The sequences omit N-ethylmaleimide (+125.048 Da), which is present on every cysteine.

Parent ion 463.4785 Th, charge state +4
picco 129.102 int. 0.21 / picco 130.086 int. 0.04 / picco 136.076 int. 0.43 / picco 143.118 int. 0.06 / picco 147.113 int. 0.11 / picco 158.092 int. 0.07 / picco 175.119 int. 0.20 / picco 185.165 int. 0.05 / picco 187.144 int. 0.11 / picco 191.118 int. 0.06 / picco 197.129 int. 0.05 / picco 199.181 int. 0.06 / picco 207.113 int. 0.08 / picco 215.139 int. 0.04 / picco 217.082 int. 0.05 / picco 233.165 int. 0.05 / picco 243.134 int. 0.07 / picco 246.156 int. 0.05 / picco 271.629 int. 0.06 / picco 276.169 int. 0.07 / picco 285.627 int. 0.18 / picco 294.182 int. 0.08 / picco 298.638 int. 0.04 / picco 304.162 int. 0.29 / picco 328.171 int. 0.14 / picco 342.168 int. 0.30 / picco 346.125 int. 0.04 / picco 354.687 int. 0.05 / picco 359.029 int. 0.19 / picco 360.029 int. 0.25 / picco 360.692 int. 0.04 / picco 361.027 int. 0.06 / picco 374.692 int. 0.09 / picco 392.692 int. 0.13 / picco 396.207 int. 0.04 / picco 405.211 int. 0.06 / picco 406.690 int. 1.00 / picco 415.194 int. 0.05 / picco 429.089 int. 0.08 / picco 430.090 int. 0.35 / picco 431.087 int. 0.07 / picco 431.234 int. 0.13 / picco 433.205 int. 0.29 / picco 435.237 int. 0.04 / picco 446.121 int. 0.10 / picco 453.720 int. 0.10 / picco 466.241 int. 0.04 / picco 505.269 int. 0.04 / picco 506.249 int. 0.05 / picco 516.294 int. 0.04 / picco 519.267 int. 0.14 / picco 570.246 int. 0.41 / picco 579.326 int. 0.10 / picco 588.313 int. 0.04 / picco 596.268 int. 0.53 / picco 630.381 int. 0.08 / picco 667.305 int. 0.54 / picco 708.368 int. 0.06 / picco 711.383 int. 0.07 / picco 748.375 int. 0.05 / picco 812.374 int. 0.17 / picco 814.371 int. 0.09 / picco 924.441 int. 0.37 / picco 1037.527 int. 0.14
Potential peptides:
* KHEAIETDIFAYEER (99%)
Chemical formula: C82H123N21O28 | Precursor mass error: +0.1 ppm | Intensity explained: 42% | Protein: Spectrin beta chain (beta-Spec, Q00963) | Location: 459-473 | Protein's organism: Drosophila melanogaster
Peaks accounted for:
Imm-Y: 136.076
y1-NH3: 158.092
y1: 175.119
int(IE-CO): 215.139
int(TD): 217.082
int(IE): 243.134
y4²⁺: 298.638
y2: 304.162
int(ETD): 346.125
b6²⁺: 354.687
b7-H2O²⁺: 396.207
b7²⁺: 405.211
y3-H2O: 415.194
y3: 433.205
b8-H2O²⁺: 453.720
b4: 466.241
b9²⁺: 519.267
b5: 579.326
y4: 596.268
y5: 667.305
b6: 708.368
y6: 814.371
b8: 924.441
b9: 1037.527

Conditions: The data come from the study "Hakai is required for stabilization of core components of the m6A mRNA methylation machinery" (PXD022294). Taxonomy: Drosophila melanogaster. Sample details: strain: S2R+; material: cells; genotype: control knockdown (lacZ dsRNA). Proteolytic enzyme: trypsin. The spectra come from Q Exactive Plus, and fragmentation was by HCD.